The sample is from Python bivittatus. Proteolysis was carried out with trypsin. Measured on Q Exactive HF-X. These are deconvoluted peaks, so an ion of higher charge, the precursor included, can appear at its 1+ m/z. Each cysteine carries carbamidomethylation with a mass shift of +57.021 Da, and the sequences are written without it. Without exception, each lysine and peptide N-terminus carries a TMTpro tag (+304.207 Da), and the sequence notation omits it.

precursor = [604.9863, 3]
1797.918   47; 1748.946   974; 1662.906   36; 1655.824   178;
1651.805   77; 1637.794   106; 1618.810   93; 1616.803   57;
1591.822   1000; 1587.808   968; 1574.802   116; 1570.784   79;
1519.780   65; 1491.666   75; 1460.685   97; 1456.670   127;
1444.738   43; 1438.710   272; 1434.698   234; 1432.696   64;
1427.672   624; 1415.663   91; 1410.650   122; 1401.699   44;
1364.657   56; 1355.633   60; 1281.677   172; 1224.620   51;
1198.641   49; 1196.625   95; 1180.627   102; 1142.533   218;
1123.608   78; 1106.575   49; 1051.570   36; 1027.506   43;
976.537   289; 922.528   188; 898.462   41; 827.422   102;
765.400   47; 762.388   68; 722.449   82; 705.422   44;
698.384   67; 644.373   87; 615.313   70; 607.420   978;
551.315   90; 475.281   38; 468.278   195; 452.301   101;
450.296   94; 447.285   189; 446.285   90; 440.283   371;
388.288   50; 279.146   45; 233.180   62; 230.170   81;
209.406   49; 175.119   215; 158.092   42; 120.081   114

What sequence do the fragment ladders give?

The precursor m/z of 604.9863 at charge 3+ translates to a neutral mass of 1811.937 Da.

We read the y series from the C-terminus, starting from water plus a proton (19.018):
y1 175.119: +156.101 = R
y2 607.420: +432.301 = K(+304.21)
y3 722.449: +115.029 = D
y5 922.528: +200.079 = a gap that may be A + E (this step gives no order)
y6 1051.570: +129.042 = E
y7 1198.641: +147.071 = F
Gap from the last y ion to MH+: 614.30 = a gap that may be M(+15.99) + Y, after taking off the terminal +304.21 (this step gives no order)

b-ion ladder, read starting at the N-terminus, from a single proton (1.007):
b1 468.278: +467.271 = Y with the terminal +304.21
b2 615.313: +147.035 = M(+15.99)
b3 762.388: +147.075 = F

Together the steps give YM(ox)FE[200.079]DKR, with each open stretch written as its mass.

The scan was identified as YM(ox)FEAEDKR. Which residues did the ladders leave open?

200.079 Da is AE, whose residues add up to 200.080.
Whole peptide: calculated 1811.937 Da, measured 1811.937.

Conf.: 0.99
Annotated peaks: [(120.081, "imm. F"), (158.092, "y1-17"), (175.119, "y1"), (440.283, "a1"), (468.278, "b1"), (551.315, "b2-64"), (607.420, "y2"), (615.313, "b2"), (698.384, "b3-64"), (705.422, "y3-17"), (722.449, "y3"), (762.388, "b3"), (827.422, "b4-64"), (898.462, "b5-64"), (922.528, "y5"), (1027.506, "b6-64"), (1051.570, "y6"), (1142.533, "b7-64"), (1180.627, "y7-18"), (1198.641, "y7"), (1281.677, "y8-64")]